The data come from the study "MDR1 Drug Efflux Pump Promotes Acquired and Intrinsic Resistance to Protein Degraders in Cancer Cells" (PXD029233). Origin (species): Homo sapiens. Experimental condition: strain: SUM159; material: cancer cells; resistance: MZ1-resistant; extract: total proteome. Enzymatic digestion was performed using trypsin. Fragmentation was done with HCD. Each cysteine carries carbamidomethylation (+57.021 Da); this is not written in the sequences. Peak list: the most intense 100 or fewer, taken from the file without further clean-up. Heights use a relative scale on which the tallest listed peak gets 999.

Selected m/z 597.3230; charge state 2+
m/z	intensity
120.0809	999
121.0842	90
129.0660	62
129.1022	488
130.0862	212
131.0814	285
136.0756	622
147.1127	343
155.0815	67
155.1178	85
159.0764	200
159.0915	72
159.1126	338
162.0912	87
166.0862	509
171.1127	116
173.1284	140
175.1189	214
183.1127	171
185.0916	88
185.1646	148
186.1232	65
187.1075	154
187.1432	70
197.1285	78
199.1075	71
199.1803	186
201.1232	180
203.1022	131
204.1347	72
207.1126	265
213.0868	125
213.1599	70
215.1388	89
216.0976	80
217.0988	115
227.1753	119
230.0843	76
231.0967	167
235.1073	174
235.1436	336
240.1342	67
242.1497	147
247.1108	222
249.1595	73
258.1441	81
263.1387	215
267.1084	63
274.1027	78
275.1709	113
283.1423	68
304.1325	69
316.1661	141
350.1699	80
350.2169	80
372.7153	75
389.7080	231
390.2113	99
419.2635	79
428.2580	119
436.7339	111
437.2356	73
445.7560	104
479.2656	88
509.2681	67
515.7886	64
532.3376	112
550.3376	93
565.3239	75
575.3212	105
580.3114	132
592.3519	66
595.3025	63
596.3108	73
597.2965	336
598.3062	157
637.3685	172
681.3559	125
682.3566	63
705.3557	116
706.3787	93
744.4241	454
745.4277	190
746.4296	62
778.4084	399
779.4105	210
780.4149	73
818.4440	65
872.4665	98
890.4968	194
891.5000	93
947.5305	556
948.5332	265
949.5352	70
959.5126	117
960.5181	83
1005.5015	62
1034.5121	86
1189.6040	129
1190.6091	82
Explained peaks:
175.1189: y1 +R
550.3376: y4 +YLV
637.3685: y5 +S
890.4968: y8 +PGV
445.7560: y8²⁺
947.5305: y9 +G
247.1108: b2 +VM[+15.9949]
304.1325: b3 +G
183.1127: b2-CH4SO
240.1342: b3-CH4SO
580.3114: b7-CH4SO
565.3239: precursor-CH4SO²⁺
136.0756: Imm-Y
891.5000: y8 M+1
948.5332: y9 M+1
949.5352: y9 M+2
Peptide: VM[+15.9949]GPGVSYLVR (firm)
Mods: oxidation on M2
Theoretical neutral mass: 1192.6274 Da
Precursor error: +3.4 ppm
Bonds covered: 5 of 10
Taxon: Homo sapiens
Precursor neutral mass: 1192.631 Da